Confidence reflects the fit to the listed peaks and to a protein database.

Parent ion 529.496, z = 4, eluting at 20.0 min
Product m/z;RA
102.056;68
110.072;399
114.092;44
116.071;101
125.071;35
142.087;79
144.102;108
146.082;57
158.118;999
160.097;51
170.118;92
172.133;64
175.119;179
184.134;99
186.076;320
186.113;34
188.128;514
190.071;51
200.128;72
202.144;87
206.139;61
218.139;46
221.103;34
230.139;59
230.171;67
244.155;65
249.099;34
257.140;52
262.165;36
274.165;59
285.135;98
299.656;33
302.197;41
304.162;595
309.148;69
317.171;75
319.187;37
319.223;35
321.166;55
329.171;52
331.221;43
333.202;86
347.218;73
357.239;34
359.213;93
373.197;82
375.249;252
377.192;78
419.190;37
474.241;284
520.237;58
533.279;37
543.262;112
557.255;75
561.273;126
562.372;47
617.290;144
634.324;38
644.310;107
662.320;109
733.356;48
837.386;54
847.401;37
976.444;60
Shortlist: {"(+229.16)-EDSTANEHFHTPTDER": "99%"}
Mods: a TMT 6/10/11-plex tag on the N-terminus
Elemental formula: C85[13C]4H132N25[15N]O34
Cleavages seen: 13 of 15
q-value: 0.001
Order taken from the database: F9-T11
Peak assignments:
ion	m/z
imm. E	102.056
imm. H	110.072
y1	175.119
intact tag	230.171
y2	304.162
y5²⁺	309.148
a1	331.221
b1	359.213
y3	419.190
b2	474.241
y4	520.237
a3	533.279
b3-H2O	543.262
b8²⁺	557.255
b3	561.273
y5	617.290
a4	634.324
b4-H2O	644.310
b4	662.320
b5	733.356
y7-H2O	837.386
b6	847.401
b7	976.444

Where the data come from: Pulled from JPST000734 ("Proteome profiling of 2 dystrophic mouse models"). Origin (species): Mus musculus. Conditions of this sample: strain: C57BL/6 background; material: tibialis anterior muscle; health: mixed: healthy and Duchenne muscular dystrophy models; time: 16 weeks of age; multiplexed genotypes: wild type, mdx, mdx52 (3 mice each); fraction: IEF fraction 43. The enzyme used for digestion was trypsin. The measurements used Q Exactive as the mass spectrometer and HCD for fragmentation.